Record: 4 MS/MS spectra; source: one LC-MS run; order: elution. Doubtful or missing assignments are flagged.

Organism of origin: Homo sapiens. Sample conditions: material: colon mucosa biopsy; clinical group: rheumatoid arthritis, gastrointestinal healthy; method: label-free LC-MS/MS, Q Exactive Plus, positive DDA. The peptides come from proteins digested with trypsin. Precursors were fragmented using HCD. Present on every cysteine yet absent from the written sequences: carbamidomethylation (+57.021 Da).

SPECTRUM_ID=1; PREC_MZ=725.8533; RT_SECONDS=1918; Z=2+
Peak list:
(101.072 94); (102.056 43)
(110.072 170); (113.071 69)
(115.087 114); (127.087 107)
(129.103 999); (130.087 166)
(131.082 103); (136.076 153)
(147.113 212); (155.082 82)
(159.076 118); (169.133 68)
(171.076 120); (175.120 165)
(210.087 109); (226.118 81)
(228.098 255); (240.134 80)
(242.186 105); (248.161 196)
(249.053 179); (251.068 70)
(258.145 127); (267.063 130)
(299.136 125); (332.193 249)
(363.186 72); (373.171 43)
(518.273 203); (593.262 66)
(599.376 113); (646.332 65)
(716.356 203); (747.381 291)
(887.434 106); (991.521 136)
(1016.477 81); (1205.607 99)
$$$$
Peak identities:
129.103: y1-H2O
747.381: y6
228.098: b3-H2O
332.193: y3
147.113: y1
518.273: y4
130.087: y1-NH3
258.145: y2-NH3
299.136: b4-H2O
159.076: b2
887.434: y7-NH3
131.082: a2
101.072: imm(Q)
1016.477: y8-NH3
646.332: y5
102.056: imm(E)
First choice: ASSATER(cit)TQWGQK [50%]; alternatively ASSATERTQ(deam)WGQK [45%]

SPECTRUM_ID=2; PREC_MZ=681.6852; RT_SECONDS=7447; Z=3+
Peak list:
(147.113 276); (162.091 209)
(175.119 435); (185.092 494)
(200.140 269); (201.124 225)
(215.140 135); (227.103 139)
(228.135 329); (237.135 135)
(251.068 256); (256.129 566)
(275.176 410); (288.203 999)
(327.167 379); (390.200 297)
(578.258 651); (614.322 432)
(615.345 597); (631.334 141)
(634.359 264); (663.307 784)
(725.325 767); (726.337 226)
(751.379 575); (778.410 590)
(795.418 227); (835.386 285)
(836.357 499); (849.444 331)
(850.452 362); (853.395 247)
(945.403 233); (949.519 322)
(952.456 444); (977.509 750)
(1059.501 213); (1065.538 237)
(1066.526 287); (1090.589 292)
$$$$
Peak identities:
725.325: y6
977.509: b9
578.258: y5
615.345: b6
778.410: b7
836.357: y7-NH3
952.456: y8
850.452: b8 isotope
849.444: b8
228.135: int(VQ)
390.200: y3
1090.589: b10
835.386: y7-H2O
147.113: y1
200.140: int(VQ-CO)
853.395: y7
1065.538: y9
201.124: int(VT)
First choice: KVTQSAYAQIVQFGMNEK picked at isotope +1 [90%]
PTMs: none
Residues whose order the peaks leave open: K1-A6, G14-M15, N16-E17

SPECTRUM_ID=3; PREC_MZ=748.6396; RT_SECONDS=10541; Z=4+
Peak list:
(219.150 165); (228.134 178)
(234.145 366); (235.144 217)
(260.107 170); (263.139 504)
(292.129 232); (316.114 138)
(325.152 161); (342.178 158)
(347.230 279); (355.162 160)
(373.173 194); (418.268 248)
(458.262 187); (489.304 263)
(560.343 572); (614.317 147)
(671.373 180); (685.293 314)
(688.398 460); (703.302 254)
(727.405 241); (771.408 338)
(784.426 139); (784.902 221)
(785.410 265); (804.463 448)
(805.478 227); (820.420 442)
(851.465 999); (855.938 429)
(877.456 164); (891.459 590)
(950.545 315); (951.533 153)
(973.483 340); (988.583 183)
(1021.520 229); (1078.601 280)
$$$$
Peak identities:
851.465: y8
891.459: b18(2+)
560.343: y6
263.139: int(VY)
688.398: y7
820.420: b16(2+)
855.938: b17(2+)
234.145: y2
950.545: y9
1078.601: y11
347.230: y3
785.410: b15(2+) isotope
489.304: y5
418.268: y4
727.405: b7
292.129: int(YQ)
784.902: b15(2+)
235.144: int(VY-CO)
671.373: y7-NH3
228.134: b3
260.107: int(AMG)
342.178: int(NIN)
614.317: b6
784.426: b8
316.114: int(ADE)
First choice: AVGKEELGKNINADEAAAMGAVYQAAALSK picked at isotope +1 [90%]
PTMs: none
Residues whose order the peaks leave open: A1-G3, K4-E6, K9-E15, G20-A21, S29-K30

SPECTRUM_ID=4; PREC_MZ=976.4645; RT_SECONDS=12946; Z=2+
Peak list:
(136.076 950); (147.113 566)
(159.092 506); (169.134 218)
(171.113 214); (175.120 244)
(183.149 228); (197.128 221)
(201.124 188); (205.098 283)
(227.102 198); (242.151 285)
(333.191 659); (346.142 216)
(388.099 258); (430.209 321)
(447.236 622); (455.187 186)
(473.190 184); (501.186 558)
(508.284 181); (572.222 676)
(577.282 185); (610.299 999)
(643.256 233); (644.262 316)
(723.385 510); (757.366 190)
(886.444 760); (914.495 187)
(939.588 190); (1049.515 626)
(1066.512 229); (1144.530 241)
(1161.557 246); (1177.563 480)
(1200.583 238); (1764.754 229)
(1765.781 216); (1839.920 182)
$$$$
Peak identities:
610.299: y4
136.076: imm(Y)
886.444: y6
333.191: y2
1049.515: y7
447.236: y3
147.113: y1
723.385: y5
159.092: imm(W)
1177.563: y8
430.209: y3-NH3
644.262: b7-H2O
242.151: int(LQ)
205.098: b2
171.113: int(GI)
577.282: int(LYNW)
First choice: FGIGDGN(deam)LQYYLYNWK [95%]
PTMs: deamidation on N7
Residues whose order the peaks leave open: F1-G2, I3-L8